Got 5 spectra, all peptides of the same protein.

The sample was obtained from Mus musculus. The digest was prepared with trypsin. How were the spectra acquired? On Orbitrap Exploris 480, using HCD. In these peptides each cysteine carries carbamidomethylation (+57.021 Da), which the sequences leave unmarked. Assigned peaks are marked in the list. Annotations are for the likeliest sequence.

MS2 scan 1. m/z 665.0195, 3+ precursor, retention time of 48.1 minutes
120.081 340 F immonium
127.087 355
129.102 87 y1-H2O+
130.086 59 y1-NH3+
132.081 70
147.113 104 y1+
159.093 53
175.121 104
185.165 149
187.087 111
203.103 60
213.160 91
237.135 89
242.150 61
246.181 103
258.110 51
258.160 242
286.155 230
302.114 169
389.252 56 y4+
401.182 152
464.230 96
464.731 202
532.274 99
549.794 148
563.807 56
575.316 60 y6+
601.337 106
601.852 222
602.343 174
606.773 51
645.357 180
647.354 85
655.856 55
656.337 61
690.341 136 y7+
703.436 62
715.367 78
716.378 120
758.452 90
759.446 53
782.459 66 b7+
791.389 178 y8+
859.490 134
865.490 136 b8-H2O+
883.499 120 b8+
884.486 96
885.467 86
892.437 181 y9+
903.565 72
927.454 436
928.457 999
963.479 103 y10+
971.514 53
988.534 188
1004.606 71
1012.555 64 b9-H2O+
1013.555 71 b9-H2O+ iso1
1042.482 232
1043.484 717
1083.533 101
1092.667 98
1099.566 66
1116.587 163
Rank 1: LLAHLYATFATTDADGGKK, probability 99%
Looks chimeric with: VLQETILVEER (2+), giving y1+ 175.12, b2+ 213.16, y4+ 532.27, y5+ 645.36, y7+ 859.49, y8+ 988.53, y9+ 1116.59

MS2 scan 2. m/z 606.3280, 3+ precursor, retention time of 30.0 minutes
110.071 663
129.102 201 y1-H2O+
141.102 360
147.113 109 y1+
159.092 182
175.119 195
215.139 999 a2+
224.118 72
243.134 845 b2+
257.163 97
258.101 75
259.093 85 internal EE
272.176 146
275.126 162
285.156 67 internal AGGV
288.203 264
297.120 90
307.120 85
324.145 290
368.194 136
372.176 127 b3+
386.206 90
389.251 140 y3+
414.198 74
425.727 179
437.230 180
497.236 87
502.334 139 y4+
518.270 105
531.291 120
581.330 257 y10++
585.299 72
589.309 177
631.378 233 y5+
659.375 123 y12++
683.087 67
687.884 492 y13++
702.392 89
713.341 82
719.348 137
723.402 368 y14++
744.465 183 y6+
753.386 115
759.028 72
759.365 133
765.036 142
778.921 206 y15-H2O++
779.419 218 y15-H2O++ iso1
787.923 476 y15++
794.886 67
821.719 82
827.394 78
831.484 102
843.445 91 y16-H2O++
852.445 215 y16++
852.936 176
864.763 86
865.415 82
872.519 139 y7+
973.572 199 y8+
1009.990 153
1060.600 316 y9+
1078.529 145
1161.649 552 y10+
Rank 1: LEEAGGVTSTQIELNKK, probability 99%

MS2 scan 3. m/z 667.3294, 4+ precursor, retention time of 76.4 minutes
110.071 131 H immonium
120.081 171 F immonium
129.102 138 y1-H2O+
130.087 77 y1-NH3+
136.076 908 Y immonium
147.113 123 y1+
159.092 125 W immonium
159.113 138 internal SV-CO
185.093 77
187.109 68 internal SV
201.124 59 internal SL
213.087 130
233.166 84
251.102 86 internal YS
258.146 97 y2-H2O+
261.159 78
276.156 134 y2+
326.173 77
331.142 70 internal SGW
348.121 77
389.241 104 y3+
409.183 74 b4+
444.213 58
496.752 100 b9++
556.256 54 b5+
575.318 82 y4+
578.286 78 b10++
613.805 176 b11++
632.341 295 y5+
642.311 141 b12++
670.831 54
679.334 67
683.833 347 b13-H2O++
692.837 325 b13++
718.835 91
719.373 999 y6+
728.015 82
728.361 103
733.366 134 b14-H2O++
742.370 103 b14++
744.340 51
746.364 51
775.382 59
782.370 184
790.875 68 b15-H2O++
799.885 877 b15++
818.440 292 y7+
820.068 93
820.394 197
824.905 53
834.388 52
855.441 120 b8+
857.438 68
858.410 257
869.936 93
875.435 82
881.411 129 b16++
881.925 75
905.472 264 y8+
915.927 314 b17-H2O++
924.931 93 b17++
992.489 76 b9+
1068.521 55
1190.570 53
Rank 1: AEAHFSLVHYAGTVDYSVSGWLEK, probability 99%

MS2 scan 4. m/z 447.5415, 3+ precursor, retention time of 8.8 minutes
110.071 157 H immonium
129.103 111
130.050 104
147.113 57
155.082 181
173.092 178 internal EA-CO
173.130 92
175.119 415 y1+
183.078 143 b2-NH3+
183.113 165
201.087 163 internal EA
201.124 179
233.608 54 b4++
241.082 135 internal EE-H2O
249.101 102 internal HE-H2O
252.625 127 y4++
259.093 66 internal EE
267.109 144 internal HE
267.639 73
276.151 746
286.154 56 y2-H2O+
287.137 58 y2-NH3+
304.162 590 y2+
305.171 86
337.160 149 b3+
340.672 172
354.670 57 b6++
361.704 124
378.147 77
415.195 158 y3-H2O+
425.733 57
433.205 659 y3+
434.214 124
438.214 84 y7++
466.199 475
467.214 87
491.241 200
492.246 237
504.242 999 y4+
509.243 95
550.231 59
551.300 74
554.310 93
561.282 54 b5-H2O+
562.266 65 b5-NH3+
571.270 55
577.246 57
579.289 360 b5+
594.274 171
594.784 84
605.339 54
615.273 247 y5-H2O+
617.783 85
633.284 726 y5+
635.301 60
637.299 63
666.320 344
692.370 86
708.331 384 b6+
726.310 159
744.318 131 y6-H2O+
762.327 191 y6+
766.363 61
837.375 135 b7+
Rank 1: AQHELEEAEER, probability 99%

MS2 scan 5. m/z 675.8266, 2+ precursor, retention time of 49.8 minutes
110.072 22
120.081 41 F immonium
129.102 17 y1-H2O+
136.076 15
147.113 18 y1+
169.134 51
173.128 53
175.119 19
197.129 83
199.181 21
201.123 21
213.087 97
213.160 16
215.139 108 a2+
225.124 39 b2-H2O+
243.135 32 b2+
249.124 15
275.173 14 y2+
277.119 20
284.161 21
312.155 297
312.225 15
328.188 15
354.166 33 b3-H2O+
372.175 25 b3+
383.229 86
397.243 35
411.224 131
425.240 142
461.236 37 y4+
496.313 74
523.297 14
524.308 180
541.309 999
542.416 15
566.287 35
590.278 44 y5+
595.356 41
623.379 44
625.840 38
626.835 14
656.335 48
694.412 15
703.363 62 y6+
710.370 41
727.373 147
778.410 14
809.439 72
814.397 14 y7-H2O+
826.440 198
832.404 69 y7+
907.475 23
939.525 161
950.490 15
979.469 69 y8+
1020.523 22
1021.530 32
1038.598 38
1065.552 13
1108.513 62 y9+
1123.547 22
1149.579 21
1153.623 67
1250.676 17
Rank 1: ELEFELEGEQK, probability 99%

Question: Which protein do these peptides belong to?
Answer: Myosin-3 (Myh3, P13541).